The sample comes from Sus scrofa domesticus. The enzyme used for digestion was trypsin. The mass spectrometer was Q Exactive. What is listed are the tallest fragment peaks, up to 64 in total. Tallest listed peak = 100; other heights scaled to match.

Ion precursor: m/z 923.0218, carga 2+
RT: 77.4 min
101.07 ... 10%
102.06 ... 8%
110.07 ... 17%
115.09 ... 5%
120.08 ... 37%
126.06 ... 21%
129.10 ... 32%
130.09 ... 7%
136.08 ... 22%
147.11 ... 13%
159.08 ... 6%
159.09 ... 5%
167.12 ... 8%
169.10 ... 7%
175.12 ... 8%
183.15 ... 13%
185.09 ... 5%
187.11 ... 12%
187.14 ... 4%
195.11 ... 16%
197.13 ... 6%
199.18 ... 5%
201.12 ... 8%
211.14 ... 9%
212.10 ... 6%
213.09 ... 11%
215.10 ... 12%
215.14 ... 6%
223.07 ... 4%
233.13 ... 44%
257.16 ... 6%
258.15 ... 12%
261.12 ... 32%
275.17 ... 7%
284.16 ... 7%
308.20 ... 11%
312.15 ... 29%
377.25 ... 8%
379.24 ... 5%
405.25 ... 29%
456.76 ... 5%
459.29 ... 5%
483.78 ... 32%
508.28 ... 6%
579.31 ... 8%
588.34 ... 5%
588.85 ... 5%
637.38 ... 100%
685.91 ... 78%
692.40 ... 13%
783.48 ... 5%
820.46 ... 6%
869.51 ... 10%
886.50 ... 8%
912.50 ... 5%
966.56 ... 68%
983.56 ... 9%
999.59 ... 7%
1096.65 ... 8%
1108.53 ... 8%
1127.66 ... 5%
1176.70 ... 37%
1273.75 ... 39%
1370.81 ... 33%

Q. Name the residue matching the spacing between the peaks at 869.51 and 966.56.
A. For a gap of 97.05, the match is proline (P), with residue mass 97.05.

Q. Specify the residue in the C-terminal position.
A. K, that is, lysine.

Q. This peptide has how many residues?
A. It has 17 residues.

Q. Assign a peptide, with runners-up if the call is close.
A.
* DVPYPPPLPPAIEAIQK	90%

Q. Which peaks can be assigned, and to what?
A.
147.11,y1+ +K
275.17,y2+ +Q
459.29,y4+ +AI
869.51,y8+
966.56,y9+ +P
483.78,y9++
1176.70,y11+ +PL
588.85,y11++
1273.75,y12+ +P
637.38,y12++
1370.81,y13+ +P
685.91,y13++
215.10,b2+ +DV
312.15,b3+ +P
129.10,y1-H2O+
130.09,y1-NH3+
257.16,y2-H2O+
258.15,y2-NH3+
187.11,a2+
284.16,a3+
167.12,int PP-CO
169.10,int PA
183.15,int PL-CO
195.11,int PP
197.13,int VP
211.14,int PL
233.13,int PY-CO
261.12,int PY
308.20,int PPL
379.24,int LPPA
405.25,int PPPL
508.28,int PPAIE
579.31,int PPAIEA
101.07,imm. Q
102.06,imm. E
136.08,imm. Y

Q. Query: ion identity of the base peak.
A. It is y12++ at m/z 637.38: the last 12 residues (PPLPPAIEAIQK), charge 2+.

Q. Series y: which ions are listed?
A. y1, y2, y4, y8, y9, y11, y12 and y13.

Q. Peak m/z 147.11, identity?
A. The peak at m/z 147.11 is assigned to y1+, which represents the last residue (K), charge 1+.